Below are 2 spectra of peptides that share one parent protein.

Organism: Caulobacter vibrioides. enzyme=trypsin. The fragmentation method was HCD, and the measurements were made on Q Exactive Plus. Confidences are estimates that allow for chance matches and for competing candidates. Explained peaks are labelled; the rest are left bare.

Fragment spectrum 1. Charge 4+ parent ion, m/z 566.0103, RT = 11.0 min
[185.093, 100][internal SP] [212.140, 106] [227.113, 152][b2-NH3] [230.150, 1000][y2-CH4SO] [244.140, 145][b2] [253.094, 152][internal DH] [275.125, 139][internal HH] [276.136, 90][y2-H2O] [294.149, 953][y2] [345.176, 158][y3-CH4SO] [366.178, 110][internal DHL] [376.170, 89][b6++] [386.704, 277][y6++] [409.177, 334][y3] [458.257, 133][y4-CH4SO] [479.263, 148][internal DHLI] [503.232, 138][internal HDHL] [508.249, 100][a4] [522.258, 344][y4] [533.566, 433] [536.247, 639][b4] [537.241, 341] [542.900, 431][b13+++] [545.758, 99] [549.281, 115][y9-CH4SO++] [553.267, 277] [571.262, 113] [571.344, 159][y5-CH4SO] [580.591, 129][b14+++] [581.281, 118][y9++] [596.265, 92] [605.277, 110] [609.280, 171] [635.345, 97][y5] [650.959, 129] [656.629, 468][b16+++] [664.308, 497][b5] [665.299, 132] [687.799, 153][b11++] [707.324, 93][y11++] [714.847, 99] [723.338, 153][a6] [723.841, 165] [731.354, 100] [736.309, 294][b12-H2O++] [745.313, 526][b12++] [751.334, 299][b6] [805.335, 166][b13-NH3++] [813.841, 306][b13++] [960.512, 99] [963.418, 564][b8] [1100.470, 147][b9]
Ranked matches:
1. SRYEQSPDHHHDHLIDM[+15.9949]K [very strong]

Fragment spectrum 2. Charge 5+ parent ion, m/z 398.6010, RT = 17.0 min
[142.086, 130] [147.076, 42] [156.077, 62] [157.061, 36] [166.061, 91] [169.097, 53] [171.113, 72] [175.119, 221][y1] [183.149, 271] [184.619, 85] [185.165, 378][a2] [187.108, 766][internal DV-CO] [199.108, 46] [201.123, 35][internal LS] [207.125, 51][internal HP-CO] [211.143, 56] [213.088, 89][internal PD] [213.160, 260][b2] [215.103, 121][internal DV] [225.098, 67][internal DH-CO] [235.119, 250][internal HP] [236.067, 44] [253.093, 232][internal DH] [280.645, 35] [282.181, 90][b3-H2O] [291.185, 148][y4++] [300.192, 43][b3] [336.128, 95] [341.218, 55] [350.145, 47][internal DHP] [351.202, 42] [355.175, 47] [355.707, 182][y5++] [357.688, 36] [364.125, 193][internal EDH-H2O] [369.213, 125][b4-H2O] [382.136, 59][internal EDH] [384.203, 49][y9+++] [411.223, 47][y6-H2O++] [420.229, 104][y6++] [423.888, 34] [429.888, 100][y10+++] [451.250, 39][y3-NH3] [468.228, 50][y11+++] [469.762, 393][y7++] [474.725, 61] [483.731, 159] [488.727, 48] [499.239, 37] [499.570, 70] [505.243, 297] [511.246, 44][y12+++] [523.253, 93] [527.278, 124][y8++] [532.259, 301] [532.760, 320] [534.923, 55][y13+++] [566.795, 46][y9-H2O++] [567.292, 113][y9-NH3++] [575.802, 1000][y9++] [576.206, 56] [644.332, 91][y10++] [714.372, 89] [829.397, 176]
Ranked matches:
1. VLSSAEDHPDVEELHRR [very strong]

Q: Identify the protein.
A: Ferric uptake regulation protein (fur, A0A0H3C2M1).

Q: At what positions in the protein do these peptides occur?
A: VLSSAEDHPDVEELHRR (25-41), SRYEQSPDHHHDHLIDMK (77-94).

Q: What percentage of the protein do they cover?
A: 35 of 135 residues covered (26%).